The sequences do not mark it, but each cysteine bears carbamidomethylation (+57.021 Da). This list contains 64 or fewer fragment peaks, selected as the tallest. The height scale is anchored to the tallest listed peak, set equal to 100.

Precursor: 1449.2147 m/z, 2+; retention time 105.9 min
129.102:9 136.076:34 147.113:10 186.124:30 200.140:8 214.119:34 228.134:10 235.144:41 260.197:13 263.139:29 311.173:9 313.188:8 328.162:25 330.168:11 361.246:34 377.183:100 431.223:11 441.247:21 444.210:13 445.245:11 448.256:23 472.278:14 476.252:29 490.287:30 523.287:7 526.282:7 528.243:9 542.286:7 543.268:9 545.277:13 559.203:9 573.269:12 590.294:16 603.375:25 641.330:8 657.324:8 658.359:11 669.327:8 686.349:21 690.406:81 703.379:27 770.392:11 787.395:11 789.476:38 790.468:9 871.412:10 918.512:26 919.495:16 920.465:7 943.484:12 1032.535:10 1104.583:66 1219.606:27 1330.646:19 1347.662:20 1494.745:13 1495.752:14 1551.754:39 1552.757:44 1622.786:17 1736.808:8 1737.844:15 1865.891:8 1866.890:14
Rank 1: YVNVNLTDIENAGFQDGEEVSLETLK
Certainty: 0.90
Mass error: +5.9 ppm | Matched intensity: 83% | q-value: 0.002 | Organism: Pisum sativum | Precursor neutral mass: 2896.415 Da
What each peak is: 377.183: b3 | 690.406: y6 | 1104.583: y10 | 1552.757: y14+i | 235.144: a2 | 1551.754: y14 | 789.476: y7 | 214.119: internal VN | 361.246: y3 | 136.076: imm. Y | 186.124: internal VN-CO | 490.287: y4 | 263.139: b2 | 476.252: b4 | 1219.606: y11 | 703.379: b6 | 918.512: y8 | 328.162: internal NVN | 603.375: y5 | 448.256: a4 | 441.247: internal NVNL | 686.349: b6-NH3 | 1347.662: y12 | 1330.646: y12-NH3 | 1622.786: y15 | 590.294: b5 | 472.278: y4-H2O | 1495.752: y13+i | 1866.890: y17+i | 444.210: internal NLTD | 260.197: y2 | 1494.745: y13 | 573.269: b5-NH3 | 787.395: b7-NH3 | 330.168: internal LTD | 147.113: y1 | 1032.535: b9 | 228.134: internal NL | 129.102: y1-H2O | 200.140: internal NL-CO | 313.188: internal VNV | 1865.891: y17

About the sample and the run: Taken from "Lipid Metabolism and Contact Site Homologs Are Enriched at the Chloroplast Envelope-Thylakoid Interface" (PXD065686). Sample origin: Lathyrus oleraceus. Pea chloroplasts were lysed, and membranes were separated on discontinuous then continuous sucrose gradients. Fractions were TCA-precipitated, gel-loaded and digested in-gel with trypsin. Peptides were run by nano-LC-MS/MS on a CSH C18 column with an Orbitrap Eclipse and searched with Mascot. The peptides result from digestion with trypsin. Recorded on Orbitrap Eclipse.